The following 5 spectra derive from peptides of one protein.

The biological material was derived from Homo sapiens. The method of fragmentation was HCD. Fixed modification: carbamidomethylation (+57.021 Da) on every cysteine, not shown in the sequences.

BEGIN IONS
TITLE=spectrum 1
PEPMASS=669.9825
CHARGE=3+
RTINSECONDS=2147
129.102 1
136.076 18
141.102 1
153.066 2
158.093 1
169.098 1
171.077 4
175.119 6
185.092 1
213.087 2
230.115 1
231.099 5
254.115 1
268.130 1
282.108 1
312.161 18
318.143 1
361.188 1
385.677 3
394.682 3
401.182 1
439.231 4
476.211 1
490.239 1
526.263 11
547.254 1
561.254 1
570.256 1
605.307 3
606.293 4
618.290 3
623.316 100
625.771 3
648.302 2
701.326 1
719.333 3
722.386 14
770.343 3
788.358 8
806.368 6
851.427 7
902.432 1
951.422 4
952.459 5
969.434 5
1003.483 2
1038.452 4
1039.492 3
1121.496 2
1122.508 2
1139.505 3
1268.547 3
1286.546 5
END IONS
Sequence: APGYTQTSYSTEVPSTYR
Conf.: high
Other contenders: -
Labelled peaks: y1 at 175.119; y3 at 439.231; y4 at 526.263; y5 at 623.316; y5++ at 312.161; y6 at 722.386; y7 at 851.427; b2 at 169.098; b6 at 618.290; b7 at 719.333; b8 at 806.368; b9 at 969.434; b12 at 1286.546; y1-NH3 at 158.093; y5-H2O at 605.307; y5-NH3 at 606.293; b7-H2O at 701.326; b8-H2O at 788.358; b9-H2O at 951.422; b10-H2O at 1038.452; b11-H2O at 1139.505; b12-H2O at 1268.547; a2 at 141.102; internal PS at 185.092; internal TE-H2O at 213.087; internal TQ at 230.115; internal TE at 231.099; internal PGY at 318.143; internal PGYTQ at 547.254; internal PGYTQT at 648.302; immonium Y at 136.076

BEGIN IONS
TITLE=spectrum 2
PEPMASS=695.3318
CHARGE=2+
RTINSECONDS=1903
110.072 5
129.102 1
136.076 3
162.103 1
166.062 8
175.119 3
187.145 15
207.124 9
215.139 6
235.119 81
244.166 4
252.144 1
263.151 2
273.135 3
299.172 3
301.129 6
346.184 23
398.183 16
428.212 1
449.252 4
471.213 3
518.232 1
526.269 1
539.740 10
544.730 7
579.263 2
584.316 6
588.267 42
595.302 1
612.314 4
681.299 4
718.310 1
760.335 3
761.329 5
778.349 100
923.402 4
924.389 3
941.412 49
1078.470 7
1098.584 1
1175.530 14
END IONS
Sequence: TLPHYPYGDGNR
Conf.: high
Other contenders: -
Labelled peaks: y1 at 175.119; y3 at 346.184; y5 at 518.232; y6 at 681.299; y7 at 778.349; y8 at 941.412; y8++ at 471.213; y9 at 1078.470; y9++ at 539.740; y10 at 1175.530; y10++ at 588.267; b2 at 215.139; b4 at 449.252; b5 at 612.314; y7-H2O at 760.335; y7-NH3 at 761.329; y8-H2O at 923.402; y8-NH3 at 924.389; y10-H2O++ at 579.263; a2 at 187.145; a5 at 584.316; internal PH-CO at 207.124; internal PH at 235.119; internal HY-CO at 273.135; internal HY at 301.129; internal PHY at 398.183; immonium H at 110.072; immonium Y at 136.076

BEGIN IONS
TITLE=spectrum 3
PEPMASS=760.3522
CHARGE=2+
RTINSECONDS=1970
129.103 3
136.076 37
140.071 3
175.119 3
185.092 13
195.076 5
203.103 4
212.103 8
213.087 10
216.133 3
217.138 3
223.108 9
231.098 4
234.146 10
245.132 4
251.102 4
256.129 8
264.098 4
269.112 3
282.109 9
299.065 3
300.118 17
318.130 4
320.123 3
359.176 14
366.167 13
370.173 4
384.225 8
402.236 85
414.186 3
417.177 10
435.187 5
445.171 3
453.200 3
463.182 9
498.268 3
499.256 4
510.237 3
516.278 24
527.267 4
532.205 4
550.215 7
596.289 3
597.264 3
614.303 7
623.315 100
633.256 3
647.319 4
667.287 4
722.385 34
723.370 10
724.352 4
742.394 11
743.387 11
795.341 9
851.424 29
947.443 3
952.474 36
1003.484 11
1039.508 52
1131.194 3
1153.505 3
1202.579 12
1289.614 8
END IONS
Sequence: Q[Deamidated]TSYSTEVPSTYR
Conf.: high
Other contenders: -
Labelled peaks: y1 at 175.119; y5 at 623.315; y6 at 722.385; y7 at 851.424; y8 at 952.474; y9 at 1039.508; y10 at 1202.579; y11 at 1289.614; b2 at 231.098; b3 at 318.130; b2-H2O at 213.087; b3-H2O at 300.118; b4-H2O at 463.182; b5-H2O at 550.215; a2 at 203.103; internal PS at 185.092; internal SY-CO at 223.108; internal SY at 251.102; immonium Y at 136.076

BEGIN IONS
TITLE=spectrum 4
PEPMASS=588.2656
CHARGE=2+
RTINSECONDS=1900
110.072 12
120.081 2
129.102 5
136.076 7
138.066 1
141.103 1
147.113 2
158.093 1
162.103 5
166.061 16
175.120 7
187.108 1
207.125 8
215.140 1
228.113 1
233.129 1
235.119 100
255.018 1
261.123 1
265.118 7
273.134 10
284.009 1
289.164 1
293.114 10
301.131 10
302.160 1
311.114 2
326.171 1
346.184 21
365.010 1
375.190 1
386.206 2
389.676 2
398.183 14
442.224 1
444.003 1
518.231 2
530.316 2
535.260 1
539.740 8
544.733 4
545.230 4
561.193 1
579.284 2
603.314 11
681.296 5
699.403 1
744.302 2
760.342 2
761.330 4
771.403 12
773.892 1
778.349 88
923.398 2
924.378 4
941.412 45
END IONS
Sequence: PHYPYGDGNR
Conf.: high
Other contenders: -
Labelled peaks: y1 at 175.120; y2 at 289.164; y3 at 346.184; y5 at 518.231; y6 at 681.296; y7 at 778.349; y7++ at 389.676; y8 at 941.412; y9++ at 539.740; b2 at 235.119; b3 at 398.183; y1-NH3 at 158.093; y7-H2O at 760.342; y7-NH3 at 761.330; y8-H2O at 923.398; y8-NH3 at 924.378; a2 at 207.125; internal YP-CO at 233.129; internal YP at 261.123; internal HY-CO at 273.134; internal HY at 301.131; immonium H at 110.072; immonium Y at 136.076

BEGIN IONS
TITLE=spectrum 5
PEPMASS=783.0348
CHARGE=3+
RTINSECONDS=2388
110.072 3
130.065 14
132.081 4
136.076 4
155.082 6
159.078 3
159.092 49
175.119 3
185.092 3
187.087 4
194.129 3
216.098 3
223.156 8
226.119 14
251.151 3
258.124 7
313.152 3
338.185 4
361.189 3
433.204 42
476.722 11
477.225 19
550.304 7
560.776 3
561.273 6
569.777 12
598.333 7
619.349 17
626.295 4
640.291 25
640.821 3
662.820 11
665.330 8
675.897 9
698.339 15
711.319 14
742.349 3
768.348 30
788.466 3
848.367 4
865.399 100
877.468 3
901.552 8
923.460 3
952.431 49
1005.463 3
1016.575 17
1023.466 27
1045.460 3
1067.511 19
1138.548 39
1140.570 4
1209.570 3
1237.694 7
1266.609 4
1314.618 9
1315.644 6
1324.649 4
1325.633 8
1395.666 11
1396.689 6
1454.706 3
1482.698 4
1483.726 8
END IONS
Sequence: SGPTVRPQEDAWASPGAYGMGGR
Conf.: high
Other contenders: -
Labelled peaks: y1 at 175.119; y5 at 477.225; y6 at 640.291; y7 at 711.319; y8 at 768.348; y9 at 865.399; y9++ at 433.204; y10 at 952.431; y10++ at 476.722; y11 at 1023.466; b6 at 598.333; b10 at 1067.511; b11 at 1138.548; b11++ at 569.777; b12++ at 662.820; b13 at 1395.666; b13++ at 698.339; b14 at 1482.698; y9-NH3 at 848.367; y11-H2O at 1005.463; b11-H2O++ at 560.776; b11-NH3++ at 561.273; a14 at 1454.706; internal GP at 155.082; internal AS at 159.078; internal SP at 185.092; internal PQ at 226.119; internal AW at 258.124; internal ASPG at 313.152; immonium Y at 136.076; immonium W at 159.092

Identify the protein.
BAG family molecular chaperone regulator 4 (BAG4, O95429).

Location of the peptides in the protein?
APGYTQTSYSTEVPSTYR (157-174), QTSYSTEVPSTYR (162-174), TLPHYPYGDGNR (216-227), PHYPYGDGNR (218-227), SGPTVRPQEDAWASPGAYGMGGR (232-254).

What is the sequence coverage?
Out of 457 residues, 53; that is 12%.